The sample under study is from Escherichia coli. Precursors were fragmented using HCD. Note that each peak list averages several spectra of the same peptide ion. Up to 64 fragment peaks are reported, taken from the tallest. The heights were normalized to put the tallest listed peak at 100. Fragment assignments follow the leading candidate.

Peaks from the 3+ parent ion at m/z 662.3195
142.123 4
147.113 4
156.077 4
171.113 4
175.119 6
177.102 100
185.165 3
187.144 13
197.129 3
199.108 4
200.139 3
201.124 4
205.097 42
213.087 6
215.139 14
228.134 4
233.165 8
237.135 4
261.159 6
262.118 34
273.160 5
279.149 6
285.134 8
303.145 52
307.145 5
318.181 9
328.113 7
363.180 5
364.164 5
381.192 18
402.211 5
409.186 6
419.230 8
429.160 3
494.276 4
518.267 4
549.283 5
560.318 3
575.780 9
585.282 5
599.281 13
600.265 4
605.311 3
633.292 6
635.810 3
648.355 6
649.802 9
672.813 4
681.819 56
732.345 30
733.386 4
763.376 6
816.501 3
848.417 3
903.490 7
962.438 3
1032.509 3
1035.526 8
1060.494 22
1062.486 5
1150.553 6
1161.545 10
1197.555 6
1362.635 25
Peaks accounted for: 303.145 -> y2 +HF | 402.211 -> y3 +V | 549.283 -> y4 +F | 648.355 -> y5 +V | 763.376 -> y6 +D | 1035.526 -> y9 +GSK | 518.267 -> y9^2+ | 1150.553 -> y10 +D | 575.780 -> y10^2+ | 633.292 -> y11^2+ +D | 1362.635 -> y12 +P | 681.819 -> y12^2+ | 732.345 -> y13^2+ +T | 205.097 -> b2 +GF | 262.118 -> b3 +G | 409.186 -> b4 +F | 285.134 -> y2-18 | 672.813 -> y12-18^2+ | 605.311 -> b6-18 | 177.102 -> a2 | 381.192 -> a4 | 171.113 -> TP-28 internal | 187.144 -> IT-28 internal | 197.129 -> IT-18 internal | 199.108 -> TP internal | 213.087 -> PD internal | 215.139 -> IT internal | 233.165 -> FI-28 internal | 237.135 -> VH internal | 261.159 -> FI internal | 273.160 -> GSK internal | 318.181 -> GFI internal | 328.113 -> PDD internal | 419.230 -> GFIT internal | 429.160 -> TPDD internal | 600.265 -> PDDGSK internal
Peptide: GFGFITPDDGSKDVFVHF
Est. probability: 0.99
Cleavages seen: 13 of 17 | Order taken from the database: G1-F2, G10-K12, H17-F18